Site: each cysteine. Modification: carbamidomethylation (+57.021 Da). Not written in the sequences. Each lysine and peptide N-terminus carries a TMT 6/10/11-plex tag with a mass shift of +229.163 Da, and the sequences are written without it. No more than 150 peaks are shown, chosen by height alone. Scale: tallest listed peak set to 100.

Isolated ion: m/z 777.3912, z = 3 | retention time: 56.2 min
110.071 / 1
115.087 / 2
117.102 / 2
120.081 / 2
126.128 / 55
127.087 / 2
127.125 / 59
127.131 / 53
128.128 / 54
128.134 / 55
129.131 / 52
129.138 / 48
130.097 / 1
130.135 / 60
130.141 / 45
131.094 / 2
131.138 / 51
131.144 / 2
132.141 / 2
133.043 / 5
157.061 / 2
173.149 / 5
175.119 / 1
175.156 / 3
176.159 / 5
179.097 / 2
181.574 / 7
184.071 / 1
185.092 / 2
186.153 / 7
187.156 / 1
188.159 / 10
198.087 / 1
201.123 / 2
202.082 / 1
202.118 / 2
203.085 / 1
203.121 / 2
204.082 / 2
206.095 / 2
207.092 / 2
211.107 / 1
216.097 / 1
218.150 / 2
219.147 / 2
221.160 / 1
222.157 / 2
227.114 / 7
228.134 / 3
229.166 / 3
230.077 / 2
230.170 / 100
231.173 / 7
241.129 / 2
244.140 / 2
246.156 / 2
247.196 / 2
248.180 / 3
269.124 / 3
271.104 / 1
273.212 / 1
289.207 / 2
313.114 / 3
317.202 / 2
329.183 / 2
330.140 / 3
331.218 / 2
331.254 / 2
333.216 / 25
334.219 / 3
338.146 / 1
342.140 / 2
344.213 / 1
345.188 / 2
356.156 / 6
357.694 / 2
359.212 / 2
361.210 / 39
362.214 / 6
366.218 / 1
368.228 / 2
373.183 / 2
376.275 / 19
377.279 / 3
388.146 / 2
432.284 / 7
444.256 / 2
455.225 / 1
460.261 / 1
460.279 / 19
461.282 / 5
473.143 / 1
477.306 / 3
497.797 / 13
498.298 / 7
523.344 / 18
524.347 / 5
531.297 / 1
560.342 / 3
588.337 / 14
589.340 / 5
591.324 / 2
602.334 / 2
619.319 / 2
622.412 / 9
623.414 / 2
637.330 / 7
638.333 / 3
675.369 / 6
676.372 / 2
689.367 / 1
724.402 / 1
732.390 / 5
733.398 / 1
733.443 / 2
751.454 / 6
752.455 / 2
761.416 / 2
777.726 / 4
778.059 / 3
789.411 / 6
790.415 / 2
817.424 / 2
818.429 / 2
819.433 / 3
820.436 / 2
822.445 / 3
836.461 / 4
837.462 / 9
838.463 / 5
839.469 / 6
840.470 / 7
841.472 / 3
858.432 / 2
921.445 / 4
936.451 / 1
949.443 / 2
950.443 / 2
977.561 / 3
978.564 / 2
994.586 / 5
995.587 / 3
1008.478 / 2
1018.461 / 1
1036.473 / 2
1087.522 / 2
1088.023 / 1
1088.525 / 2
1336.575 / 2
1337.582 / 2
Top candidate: MVQSGGCSANDSREVFK [0.99]
Formula: C91[13C]8H162N26[15N]2O32S2
Theoretical neutral mass: 2329.1560 Da
Error: -1.8 ppm
Matched intensity: 80%
Protein: Calcium-dependent secretion activator 1 (Cadps, Q80TJ1)
Position in protein: 194-210
Measured neutral mass: 2329.152 Da
Residues the ladder does not order: A9-D11, S12-R13
Peak annotations: 120.081: imm(F) | 126.128: reporter ion | 127.125: reporter ion | 127.131: reporter ion | 128.128: reporter ion | 128.134: reporter ion | 129.131: reporter ion | 129.138: reporter ion | 130.135: reporter ion | 130.141: reporter ion | 131.138: reporter ion | 131.144: reporter ion | 132.141: reporter ion isotope | 133.043: imm(C(cam)) | 184.071: internal-SGG-H2O | 202.082: internal-SGG | 230.170: intact tag | 231.173: intact tag isotope | 330.140: internal-QSGG | 333.216: a1 | 334.219: a1 isotope | 361.210: b1 | 362.214: b1 isotope | 373.183: internal-SRE | 376.275: y1 | 377.279: y1 isotope | 388.146: internal-SAND | 432.284: a2 | 460.279: b2 | 461.282: b2 isotope | 497.797: y6++ | 498.298: y6++ isotope | 523.344: y2 | 524.347: y2 isotope | 560.342: a3 | 588.337: b3 | 589.340: b3 isotope | 622.412: y3 | 623.414: y3 isotope | 675.369: b4 | 676.372: b4 isotope | 732.390: b5 | 733.398: b5 isotope | 733.443: y4-H2O | 751.454: y4 | 752.455: y4 isotope | 761.416: a6 | 789.411: b6 | 790.415: b6 isotope | 921.445: a7 | 949.443: b7 | 950.443: b7 isotope | 977.561: y6-NH3 | 978.564: y6-NH3 isotope | 994.586: y6 | 995.587: y6 isotope | 1008.478: a8 | 1018.461: b8-H2O | 1036.473: b8 | 1336.575: b11 | 1337.582: b11 isotope

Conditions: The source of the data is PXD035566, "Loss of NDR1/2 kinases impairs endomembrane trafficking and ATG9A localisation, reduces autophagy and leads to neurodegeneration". Species of origin: Mus musculus. Sample conditions: strain: C57BL/6J background; material: hippocampus; time: postnatal day 20; extract: total proteome (phospho-enrichment flow-through), high-pH reversed-phase fraction; tmt mix: 5 control and 5 Ndr1/2 double knockout hippocampi; fraction: high-pH fraction 4. The proteins were cleaved with trypsin. Acquisition details: instrument Orbitrap Eclipse, fragmentation HCD.